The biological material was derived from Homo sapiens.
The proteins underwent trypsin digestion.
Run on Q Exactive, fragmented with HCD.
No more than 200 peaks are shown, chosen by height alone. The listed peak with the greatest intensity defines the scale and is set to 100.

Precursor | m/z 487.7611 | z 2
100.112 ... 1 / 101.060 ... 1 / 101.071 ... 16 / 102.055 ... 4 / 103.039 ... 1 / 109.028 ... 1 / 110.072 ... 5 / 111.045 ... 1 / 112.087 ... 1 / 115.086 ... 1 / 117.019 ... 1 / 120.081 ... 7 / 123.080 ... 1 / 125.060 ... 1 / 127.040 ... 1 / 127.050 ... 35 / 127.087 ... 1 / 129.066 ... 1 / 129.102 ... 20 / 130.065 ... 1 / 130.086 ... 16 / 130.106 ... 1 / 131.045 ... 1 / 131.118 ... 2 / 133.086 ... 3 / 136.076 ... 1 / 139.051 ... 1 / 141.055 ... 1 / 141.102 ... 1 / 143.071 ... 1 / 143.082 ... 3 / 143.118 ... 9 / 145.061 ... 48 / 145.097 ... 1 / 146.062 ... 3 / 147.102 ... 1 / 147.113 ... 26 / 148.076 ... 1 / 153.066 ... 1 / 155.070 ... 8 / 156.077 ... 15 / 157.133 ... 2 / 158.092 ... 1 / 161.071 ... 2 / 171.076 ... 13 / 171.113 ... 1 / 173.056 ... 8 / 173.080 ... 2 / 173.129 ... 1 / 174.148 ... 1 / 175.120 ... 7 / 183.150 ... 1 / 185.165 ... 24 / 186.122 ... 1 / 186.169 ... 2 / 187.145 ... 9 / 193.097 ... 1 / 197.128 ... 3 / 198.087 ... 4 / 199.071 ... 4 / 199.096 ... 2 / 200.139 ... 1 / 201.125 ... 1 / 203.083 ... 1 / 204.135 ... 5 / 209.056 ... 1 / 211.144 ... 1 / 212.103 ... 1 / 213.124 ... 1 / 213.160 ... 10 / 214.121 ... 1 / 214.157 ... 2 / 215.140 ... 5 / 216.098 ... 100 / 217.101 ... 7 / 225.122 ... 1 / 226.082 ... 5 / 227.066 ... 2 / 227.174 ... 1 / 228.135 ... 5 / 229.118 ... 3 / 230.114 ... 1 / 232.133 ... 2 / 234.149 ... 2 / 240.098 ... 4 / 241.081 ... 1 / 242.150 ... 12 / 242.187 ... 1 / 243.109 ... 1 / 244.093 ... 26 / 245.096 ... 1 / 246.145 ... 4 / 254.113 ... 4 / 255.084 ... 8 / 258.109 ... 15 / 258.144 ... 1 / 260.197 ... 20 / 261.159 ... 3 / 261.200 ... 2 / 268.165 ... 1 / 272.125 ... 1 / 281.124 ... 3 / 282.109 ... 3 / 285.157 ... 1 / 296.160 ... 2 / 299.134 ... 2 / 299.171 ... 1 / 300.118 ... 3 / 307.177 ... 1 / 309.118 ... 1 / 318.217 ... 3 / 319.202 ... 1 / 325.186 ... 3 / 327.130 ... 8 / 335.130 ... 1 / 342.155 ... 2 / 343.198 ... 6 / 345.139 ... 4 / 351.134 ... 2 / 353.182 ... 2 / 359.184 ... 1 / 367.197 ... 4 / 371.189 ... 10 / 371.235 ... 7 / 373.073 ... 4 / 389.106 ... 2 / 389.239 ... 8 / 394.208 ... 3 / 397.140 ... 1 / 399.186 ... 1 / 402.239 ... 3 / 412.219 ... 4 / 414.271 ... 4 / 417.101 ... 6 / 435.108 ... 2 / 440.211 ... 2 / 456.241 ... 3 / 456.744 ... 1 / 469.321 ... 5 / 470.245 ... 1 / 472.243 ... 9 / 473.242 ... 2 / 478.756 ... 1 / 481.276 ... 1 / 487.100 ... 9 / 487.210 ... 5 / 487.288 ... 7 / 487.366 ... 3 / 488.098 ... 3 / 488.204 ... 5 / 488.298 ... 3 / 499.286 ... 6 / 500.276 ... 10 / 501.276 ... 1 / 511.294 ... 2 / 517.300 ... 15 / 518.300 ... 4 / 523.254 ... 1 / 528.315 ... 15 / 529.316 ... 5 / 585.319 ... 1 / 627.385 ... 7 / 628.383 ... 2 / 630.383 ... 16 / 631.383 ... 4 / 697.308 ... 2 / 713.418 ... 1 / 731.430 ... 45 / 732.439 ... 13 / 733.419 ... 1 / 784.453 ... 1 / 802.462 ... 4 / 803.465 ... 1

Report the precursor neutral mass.
Applying (m/z − 1.00728) × 2 yields 973.508 Da.

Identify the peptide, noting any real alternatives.
(cam)-DATIQELK (strong)

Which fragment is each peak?
147.113 [y(1)], 260.197 [y(2)], 389.239 [y(3)], 517.300 [y(4)], 630.383 [y(5)], 731.430 [y(6)], 802.462 [y(7)], 173.056 [b(1)], 244.093 [b(2)], 345.139 [b(3)], 129.102 [y(1)-H2O], 130.086 [y(1)-NH3], 242.187 [y(2)-H2O], 499.286 [y(4)-H2O], 500.276 [y(4)-NH3], 713.418 [y(6)-H2O], 784.453 [y(7)-H2O], 226.082 [b(2)-H2O], 327.130 [b(3)-H2O], 440.211 [b(4)-H2O], 145.061 [a(1)], 216.098 [a(2)], 478.756 [parent-H2O++], 187.145 [internal TI-CO], 197.128 [internal TI-H2O], 214.157 [internal IQ-CO], 215.140 [internal TI], 230.114 [internal QE-CO], 240.098 [internal QE-H2O], 242.150 [internal IQ], 258.109 [internal QE], 325.186 [internal TIQ-H2O], 343.198 [internal TIQ], 472.243 [internal TIQE], 101.071 [imm(Q)], 102.055 [imm(E)], 130.106 [y(1)-H2O 13C], 146.062 [a(1) 13C], 217.101 [a(2) 13C], 245.096 [b(2) 13C], 261.200 [y(2) 13C], 473.242 [internal TIQE 13C], 501.276 [y(4)-NH3 13C], 518.300 [y(4) 13C], 631.383 [y(5) 13C], 732.439 [y(6) 13C], 803.465 [y(7) 13C]